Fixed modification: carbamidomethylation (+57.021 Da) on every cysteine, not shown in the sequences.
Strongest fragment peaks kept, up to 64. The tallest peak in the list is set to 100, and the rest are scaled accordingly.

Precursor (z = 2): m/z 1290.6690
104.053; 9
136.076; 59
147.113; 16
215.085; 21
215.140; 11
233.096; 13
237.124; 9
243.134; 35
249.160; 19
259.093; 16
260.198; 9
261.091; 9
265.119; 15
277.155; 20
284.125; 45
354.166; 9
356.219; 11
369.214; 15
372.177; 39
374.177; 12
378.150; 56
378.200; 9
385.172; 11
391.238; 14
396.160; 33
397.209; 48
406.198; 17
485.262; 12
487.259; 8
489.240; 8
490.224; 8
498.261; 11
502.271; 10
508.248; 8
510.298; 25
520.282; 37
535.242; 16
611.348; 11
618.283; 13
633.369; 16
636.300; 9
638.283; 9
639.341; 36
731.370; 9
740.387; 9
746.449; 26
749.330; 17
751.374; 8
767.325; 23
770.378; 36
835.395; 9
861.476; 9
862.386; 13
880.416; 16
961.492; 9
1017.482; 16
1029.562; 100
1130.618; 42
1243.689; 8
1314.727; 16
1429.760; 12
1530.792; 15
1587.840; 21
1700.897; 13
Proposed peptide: MTYLEELLGTDALTPADLIEMIK
How sure: 99%
Modifications: none; Monoisotopic mass: 2579.3114 Da; Precursor mass error: +4.7 ppm; Explained intensity: 81%; Bonds covered: 19 of 22; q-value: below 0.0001; Protein match: MinD/ParA family protein (FUT82_06140, A0A0B7GVC9); Protein positions: 329-351; Measured neutral mass: 2579.323 Da; Order taken from the database: M1-T2, L4-E5, P15-A16
Matched peaks: {"104.05": "Imm-M", "136.08": "Imm-Y", "147.11": "y1", "215.09": "b2-18", "215.14": "LT internal", "233.10": "b2", "237.12": "TY-28 internal", "243.13": "LE internal", "249.16": "YL-28 internal", "259.09": "EE internal", "260.20": "y2", "261.09": "EM internal", "265.12": "TY internal", "277.16": "YL internal", "284.13": "PAD internal", "354.17": "LEE-18 internal", "356.22": "ELL internal", "372.18": "LEE internal", "374.18": "IEM internal", "378.15": "b3-18", "378.20": "TYL internal", "385.17": "TPAD internal", "391.24": "y3", "396.16": "b3", "397.21": "PADL internal", "406.20": "YLE internal", "485.26": "LEEL internal", "487.26": "LIEM internal", "502.27": "y4-18", "520.28": "y4", "535.24": "YLEE internal", "633.37": "y5", "638.28": "b5", "746.45": "y6", "749.33": "b6-18", "767.33": "b6", "861.48": "y7", "862.39": "b7-18", "880.42": "b7", "1029.56": "y9", "1130.62": "y10", "1243.69": "y11", "1314.73": "y12", "1429.76": "y13", "1530.79": "y14", "1587.84": "y15", "1700.90": "y16"}

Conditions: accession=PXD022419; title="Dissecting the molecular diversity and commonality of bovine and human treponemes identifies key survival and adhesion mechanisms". The peptides come from proteins digested with trypsin. MS instrument: Q Exactive.